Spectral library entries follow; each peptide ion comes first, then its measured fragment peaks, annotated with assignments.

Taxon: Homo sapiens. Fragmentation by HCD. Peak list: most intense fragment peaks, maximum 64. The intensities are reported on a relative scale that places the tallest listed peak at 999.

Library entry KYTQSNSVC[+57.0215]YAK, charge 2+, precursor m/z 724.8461
124.0394 66
126.0549 95
129.1023 999 y1-H2O
130.0863 145 y1-NH3
133.0431 141 immonium C(cam)
136.0758 363 immonium Y
141.1024 55
147.1129 242 y1
167.1182 108
169.0978 58
195.1132 76
218.1501 237 y2
230.1144 66 TQ internal
240.1353 53
247.1443 180
258.0921 101
264.1707 72 a2
274.1553 84 b2-H2O
275.1395 82 b2-NH3
292.1654 192 b2
296.1076 85 C[+57.0215]Y-CO internal
324.1022 58 C[+57.0215]Y internal
329.1281 420
370.1720 52
372.1707 63
381.2133 160 y3
393.2143 51 b3
395.1389 89 C[+57.0215]YA internal
400.1655 95
454.7420 50
455.2445 66
458.2740 74
459.2773 76
541.2440 449 y4
640.3112 98 y5
660.3467 79
675.8469 70
689.3319 121
715.8430 73 precursor-H2O^2
727.3459 93 y6
739.8456 66
740.3434 107
740.8480 125
780.3611 58
788.3708 158
788.8733 469
791.3698 58 b7-H2O
809.3830 69 b7
836.9023 52
837.4000 151
841.3870 125 y7
885.4315 54
886.4314 91
908.4531 129 b8
909.4756 98
928.4188 275 y8
977.4731 81
1039.4530 103 y9-NH3
1056.4757 107 y9
1068.4830 110 b9
1157.5284 334 y10
1302.5836 55 b11
1320.5864 170 y11
1382.6409 57
Posterior probability: 0.99

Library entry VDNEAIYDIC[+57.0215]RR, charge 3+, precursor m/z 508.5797
110.0713 88
112.0869 165 immonium R-NH3
129.1022 125
136.0754 306 immonium Y
143.1176 67
146.0596 155
157.1330 180 AI-CO internal
169.0968 513
175.1185 553 y1
185.0551 74
185.1280 79 AI internal
187.1073 448 a2
199.0708 66
201.0863 88 EA internal
213.0500 66
215.1022 389 b2
216.0969 134 NE-CO internal
226.0819 67 NE-H2O internal
230.0765 294 DN internal
240.1335 95
244.0923 326 NE internal
298.1027 65
302.6702 876 y4^2
315.1291 276 NEA internal
329.1443 61 b3
342.0920 118
342.1289 53
359.1187 244 DNE internal
360.1827 95 y5^2
371.2018 54
385.1332 85
413.1251 144
430.1557 190 DNEA internal
441.7150 315 y6^2
444.2436 71
448.2340 121
474.2222 110 y3-NH3
498.2576 351 y7^2
533.7753 748 y8^2
563.2574 92
587.3066 149 y4-NH3
589.2916 163 y9-H2O^2
598.2964 294 y9^2
604.3359 183 y4
614.2826 125
635.2800 78
638.2950 66
646.8051 227 y10-NH3^2
655.3178 974 y10^2
685.3221 102
695.3113 60
702.3336 215 y5-NH3
703.8236 86 y11-H2O^2
704.3196 301 y11-NH3^2
712.8309 999 y11^2
718.3156 62
719.3637 56 y5
726.3210 153
822.3906 82
840.3995 77
865.3964 430 y6-NH3
882.4228 87 y6
978.4806 125 y7-NH3
1049.5159 90 y8-NH3
Posterior probability: 0.99

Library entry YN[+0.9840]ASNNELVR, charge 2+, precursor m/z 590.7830
120.0805 31
129.1023 106
130.0862 45
136.0758 999 immonium Y
147.0444 37
147.1129 103
158.0925 63 y1-NH3
159.0766 67 AS internal
166.0615 38
175.1191 442 y1
181.0973 37
187.0715 31 N[+0.9840]A internal
199.1807 64
214.1550 38
233.0921 86
234.1457 29
241.1118 31
252.0797 37
255.1450 45
260.1239 34
261.0874 32 b2-H2O
262.0715 48 b2-NH3
269.1068 245
274.1877 84 y2
279.0976 293 b2
285.1554 43
289.1330 37
304.1296 29
305.1606 41
322.1395 35 a3
322.1871 43
331.1980 70
387.2715 113 y3
407.7253 35
416.1748 81
420.7135 54
429.2270 49
442.2191 65
445.1681 31 SNNE internal
456.2506 85
469.2385 41
475.2446 39
477.7534 97
516.3134 80 y4
547.2706 93
547.2996 69
573.2569 142
613.3305 46 y5-NH3
630.3566 131 y5
727.3738 39 y6-NH3
744.4003 175 y6
814.3880 45
831.4319 536 y7
832.4189 36
840.4199 52
857.4477 123
885.4408 31 y8-NH3
902.4693 317 y8
903.4553 55
911.4940 51
954.4997 49
999.4816 53 y9-H2O
1000.4697 88 y9-NH3
1017.4961 537 y9
Posterior probability: 0.99